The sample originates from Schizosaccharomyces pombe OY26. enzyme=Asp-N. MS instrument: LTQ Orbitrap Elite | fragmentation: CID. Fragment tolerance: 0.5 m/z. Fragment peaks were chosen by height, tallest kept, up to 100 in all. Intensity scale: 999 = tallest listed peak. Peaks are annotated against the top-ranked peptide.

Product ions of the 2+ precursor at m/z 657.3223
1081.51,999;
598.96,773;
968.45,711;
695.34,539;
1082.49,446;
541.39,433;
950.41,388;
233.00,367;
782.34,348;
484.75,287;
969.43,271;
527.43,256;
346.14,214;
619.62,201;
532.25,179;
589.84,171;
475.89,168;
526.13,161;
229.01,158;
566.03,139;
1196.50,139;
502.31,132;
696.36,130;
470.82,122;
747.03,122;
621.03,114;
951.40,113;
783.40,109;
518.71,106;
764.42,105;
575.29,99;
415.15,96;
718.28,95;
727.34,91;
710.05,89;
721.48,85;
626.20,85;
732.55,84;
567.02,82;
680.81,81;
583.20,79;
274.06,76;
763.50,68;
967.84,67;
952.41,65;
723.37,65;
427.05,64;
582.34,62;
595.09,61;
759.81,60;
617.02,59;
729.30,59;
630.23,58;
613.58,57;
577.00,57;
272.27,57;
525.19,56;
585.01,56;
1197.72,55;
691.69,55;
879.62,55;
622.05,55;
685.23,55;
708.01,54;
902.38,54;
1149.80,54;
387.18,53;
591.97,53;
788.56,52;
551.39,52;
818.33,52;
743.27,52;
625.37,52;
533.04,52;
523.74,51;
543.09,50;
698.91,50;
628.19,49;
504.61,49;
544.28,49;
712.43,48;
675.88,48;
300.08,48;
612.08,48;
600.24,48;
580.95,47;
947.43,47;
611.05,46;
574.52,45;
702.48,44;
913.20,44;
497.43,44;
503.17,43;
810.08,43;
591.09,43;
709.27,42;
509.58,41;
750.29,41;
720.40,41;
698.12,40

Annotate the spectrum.
233.00 [y2], 346.14 [y3], 532.25 [y4], 582.34 [b5], 695.34 [b6], 782.34 [b7], 968.45 [b8], 484.75 [b8^2+], 1081.51 [b9], 541.39 [b9^2+], 1196.50 [b10], 598.96 [b10^2+], 764.42 [b7-H2O], 950.41 [b8-H2O], 696.36 [b6 M+1], 783.40 [b7 M+1], 951.40 [b8-H2O M+1], 969.43 [b8 M+1], 1082.49 [b9 M+1]

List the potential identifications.
DSIHELSWIDV
ID confidence: confident

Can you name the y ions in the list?
y2, y3 and y4.

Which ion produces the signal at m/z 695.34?
m/z 695.34 is assigned as b6, that is, the first 6 residues (DSIHEL), charge 1+.

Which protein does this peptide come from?
ATP-dependent 6-phosphofructokinase (pfk1, O42938), residues 630 to 640.

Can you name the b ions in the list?
b5, b6, b7, b8, b9 and b10.